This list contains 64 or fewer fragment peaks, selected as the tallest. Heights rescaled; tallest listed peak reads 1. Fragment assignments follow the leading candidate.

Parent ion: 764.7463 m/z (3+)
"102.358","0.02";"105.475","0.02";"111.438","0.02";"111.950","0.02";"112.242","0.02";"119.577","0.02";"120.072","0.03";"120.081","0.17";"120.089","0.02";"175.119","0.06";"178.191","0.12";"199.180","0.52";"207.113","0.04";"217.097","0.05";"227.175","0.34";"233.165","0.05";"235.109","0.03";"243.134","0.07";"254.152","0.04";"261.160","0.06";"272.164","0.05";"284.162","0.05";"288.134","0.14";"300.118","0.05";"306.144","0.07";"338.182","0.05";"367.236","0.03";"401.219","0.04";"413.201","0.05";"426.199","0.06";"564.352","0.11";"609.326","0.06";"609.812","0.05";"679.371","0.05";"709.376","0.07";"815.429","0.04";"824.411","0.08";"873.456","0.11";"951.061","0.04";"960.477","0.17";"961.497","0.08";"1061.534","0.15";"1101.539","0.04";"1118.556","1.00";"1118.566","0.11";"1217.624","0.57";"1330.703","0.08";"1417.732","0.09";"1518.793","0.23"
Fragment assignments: 120.08 is imm F | 175.12 is y(1) | 199.18 is a(2) | 207.11 is int. FS-CO | 217.10 is int. FS-H2O | 227.18 is b(2) | 233.17 is int. LF-CO | 235.11 is int. FS | 243.13 is int. LE | 261.16 is int. LF | 288.13 is int. FSA-H2O | 306.14 is int. FSA | 338.18 is y(2) | 564.35 is y(4) | 609.33 is y(11)++ | 679.37 is y(5) | 709.38 is y(13)++ | 815.43 is y(15)-H2O++ | 824.41 is y(15)++ | 873.46 is y(7) | 960.48 is y(8) | 1061.53 is y(9) | 1101.54 is y(10)-NH3 | 1118.56 is y(10) | 1217.62 is y(11) | 1330.70 is y(12) | 1417.73 is y(13) | 1518.79 is y(14)
Candidates:
1. ILFSALETSLVGTSGHDLIYR | secure, 99%
Mods: none
Elemental formula: C104H166N26O32
Theoretical neutral mass: 2291.2161 Da
Matched intensity: 83%
Backbone bonds with an ion: 14 of 20

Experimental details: For digestion, trypsin was used. These spectra were measured on Orbitrap Fusion Lumos.